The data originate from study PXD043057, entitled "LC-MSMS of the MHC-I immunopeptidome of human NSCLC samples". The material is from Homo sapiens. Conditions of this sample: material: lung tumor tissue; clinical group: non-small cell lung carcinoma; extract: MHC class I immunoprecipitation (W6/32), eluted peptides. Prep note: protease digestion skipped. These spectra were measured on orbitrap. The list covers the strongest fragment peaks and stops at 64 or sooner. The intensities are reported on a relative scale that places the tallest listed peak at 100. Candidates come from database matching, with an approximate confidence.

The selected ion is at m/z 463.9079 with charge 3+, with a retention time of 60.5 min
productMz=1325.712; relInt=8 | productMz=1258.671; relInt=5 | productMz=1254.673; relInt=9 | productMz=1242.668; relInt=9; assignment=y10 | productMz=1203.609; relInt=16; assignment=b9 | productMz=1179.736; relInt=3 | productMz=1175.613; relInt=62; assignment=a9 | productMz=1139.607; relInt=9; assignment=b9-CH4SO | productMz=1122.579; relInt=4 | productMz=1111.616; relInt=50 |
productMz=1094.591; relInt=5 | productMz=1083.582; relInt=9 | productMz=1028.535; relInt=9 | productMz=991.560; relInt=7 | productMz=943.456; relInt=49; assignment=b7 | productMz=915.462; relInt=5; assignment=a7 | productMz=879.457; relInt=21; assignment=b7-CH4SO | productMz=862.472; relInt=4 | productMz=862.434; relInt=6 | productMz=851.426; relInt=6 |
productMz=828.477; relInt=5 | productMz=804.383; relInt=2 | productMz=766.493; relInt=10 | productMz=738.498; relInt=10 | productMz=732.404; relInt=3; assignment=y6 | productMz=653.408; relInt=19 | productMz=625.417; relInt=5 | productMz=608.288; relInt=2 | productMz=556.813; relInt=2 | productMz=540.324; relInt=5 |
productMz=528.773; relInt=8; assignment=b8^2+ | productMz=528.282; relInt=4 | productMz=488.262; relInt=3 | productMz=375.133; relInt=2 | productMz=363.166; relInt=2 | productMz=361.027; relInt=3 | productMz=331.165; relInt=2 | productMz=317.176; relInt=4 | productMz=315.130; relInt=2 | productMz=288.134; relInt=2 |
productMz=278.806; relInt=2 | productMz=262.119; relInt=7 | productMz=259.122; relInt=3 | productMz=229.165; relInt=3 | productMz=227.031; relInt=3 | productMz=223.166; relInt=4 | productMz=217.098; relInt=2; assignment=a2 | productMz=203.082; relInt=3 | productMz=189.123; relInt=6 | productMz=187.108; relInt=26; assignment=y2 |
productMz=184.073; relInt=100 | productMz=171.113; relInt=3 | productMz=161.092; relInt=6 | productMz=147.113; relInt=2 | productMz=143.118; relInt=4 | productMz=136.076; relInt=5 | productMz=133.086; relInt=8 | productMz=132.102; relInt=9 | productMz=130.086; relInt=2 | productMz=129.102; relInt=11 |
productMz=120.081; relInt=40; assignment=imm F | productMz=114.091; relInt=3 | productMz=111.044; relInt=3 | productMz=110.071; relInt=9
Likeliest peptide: M(ox)PRWAERLFPA
Confidence: 0.98
Also possible: none found
Modified residues: oxidation on M1
Chemical formula: C64H96N18O15S
Mass error: -0.3 ppm
Explained intensity: 38%
Bonds covered: 5 of 10
Source protein: PRELI domain-containing protein 1, mitochondrial (PRELID1, Q9Y255)
Residues: 62-72
Precursor neutral mass: 1388.702 Da